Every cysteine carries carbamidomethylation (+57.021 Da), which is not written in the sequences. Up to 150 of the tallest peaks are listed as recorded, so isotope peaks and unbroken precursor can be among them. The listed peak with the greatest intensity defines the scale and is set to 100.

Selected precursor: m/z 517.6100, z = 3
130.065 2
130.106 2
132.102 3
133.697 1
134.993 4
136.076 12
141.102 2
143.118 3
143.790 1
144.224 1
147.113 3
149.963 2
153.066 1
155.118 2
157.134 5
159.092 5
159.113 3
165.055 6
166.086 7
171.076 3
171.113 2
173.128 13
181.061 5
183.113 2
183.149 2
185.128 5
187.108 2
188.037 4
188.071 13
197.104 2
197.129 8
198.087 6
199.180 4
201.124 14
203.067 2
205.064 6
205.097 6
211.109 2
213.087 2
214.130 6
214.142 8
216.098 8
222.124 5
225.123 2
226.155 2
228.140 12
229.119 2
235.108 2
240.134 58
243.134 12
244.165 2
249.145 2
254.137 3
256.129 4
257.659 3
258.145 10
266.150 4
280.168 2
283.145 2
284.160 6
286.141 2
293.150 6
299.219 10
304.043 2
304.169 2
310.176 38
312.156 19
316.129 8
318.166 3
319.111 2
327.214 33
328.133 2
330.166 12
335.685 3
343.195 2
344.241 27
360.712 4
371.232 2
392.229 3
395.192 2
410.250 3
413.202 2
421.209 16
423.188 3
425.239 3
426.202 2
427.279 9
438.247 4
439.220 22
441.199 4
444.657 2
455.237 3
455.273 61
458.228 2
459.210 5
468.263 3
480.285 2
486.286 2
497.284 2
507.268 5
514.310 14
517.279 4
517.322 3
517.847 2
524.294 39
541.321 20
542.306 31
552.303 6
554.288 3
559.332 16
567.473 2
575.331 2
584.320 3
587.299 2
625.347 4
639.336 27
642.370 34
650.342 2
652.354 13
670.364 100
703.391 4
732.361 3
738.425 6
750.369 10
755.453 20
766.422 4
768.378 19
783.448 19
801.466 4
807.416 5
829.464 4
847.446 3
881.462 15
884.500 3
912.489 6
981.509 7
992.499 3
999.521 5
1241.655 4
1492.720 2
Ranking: {"RGLQSQLESIEKY": "almost certain"}
Chemical formula: C67H111N19O23
Monoisotopic mass: 1549.8100 Da
Precursor error: -1.2 ppm
Matched intensity: 69%
Backbone bonds with an ion: 10 of 12
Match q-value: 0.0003
Protein: 26S proteasome non-ATPase regulatory subunit 7 (rpn-8, O61792)
Species: Caenorhabditis elegans
Ions assigned: 310.176: y2; 439.220: y3; 552.303: y4; 639.336: y5; 768.378: y6; 881.462: y7; 214.130: b2; 327.214: b3; 455.273: b4; 228.140: b4(2+); 542.306: b5; 670.364: b6; 335.685: b6(2+); 783.448: b7; 392.229: b7(2+); 912.489: b8; 999.521: b9; 1241.655: b11; 293.150: y2-NH3; 421.209: y3-H2O; 211.109: y3-H2O(2+); 750.369: y6-H2O; 992.499: y8-NH3; 197.104: b2-NH3; 438.247: b4-NH3; 524.294: b5-H2O; 652.354: b6-H2O; 766.422: b7-NH3; 981.509: b9-H2O; 299.219: a3; 427.279: a4; 514.310: a5; 642.370: a6; 755.453: a7; 884.500: a8; 143.118: internal GL-CO; 171.113: internal GL; 173.128: internal SI-CO; 183.113: internal SI-H2O; 198.087: internal QS-H2O; 201.124: internal SI; 216.098: internal QS; 225.123: internal LE-H2O; 240.134: internal EK-H2O; 243.134: internal LE; 258.145: internal EK; 312.156: internal LES-H2O; 330.166: internal LES; 371.232: internal IEK; 458.228: internal SQLE; 459.210: internal ESIE; 136.076: Imm-Y

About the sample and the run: The specimen is from Caenorhabditis elegans. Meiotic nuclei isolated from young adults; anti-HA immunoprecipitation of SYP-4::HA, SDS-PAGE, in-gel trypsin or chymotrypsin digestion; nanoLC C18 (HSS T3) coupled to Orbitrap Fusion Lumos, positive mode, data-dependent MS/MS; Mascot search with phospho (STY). Sample conditions: strain: syp-4::ha(ie29); gfp::cosa-1(meIs8); genotype: HA-tagged SYP-4, GFP-tagged COSA-1; material: meiotic nuclei from germline; time: young adult (48 hours after L1); medium: peptone-enriched nematode growth medium with E. coli OP50; treatment: bait: anti-HA antibody (SYP-4::HA); extract: anti-HA immunoprecipitation, in-gel digestion. Proteins were cut into peptides with chymotrypsin.